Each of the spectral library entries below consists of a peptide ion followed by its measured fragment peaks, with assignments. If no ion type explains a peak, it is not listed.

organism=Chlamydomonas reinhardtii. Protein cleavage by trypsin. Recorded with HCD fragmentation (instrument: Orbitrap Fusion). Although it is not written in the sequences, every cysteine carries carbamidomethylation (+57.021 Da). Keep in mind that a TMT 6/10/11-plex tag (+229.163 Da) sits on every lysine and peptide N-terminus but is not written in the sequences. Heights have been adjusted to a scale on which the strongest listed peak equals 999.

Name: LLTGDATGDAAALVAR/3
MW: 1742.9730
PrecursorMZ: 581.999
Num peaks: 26
159.08 58 internal-TG
175.12 126 y1
229.13 57 y2-NH3
230.17 132 whole tag
244.09 52 internal-GDA
246.15 51 y2
274.10 153 internal-TGD
343.25 97 b1
345.14 46 internal-TGDA
345.22 153 y3
456.34 216 b2
458.31 238 y4
529.35 518 y5
557.39 162 b3
576.33 50 precursor-NH3+++
600.38 610 y6
614.41 111 b4
671.42 365 y7
729.44 999 b5
769.41 69 y8-NH3
786.45 314 y8
800.47 664 b6
843.47 546 y9
901.52 111 b7
944.52 109 y10
1073.57 116 b9
Confidence: secure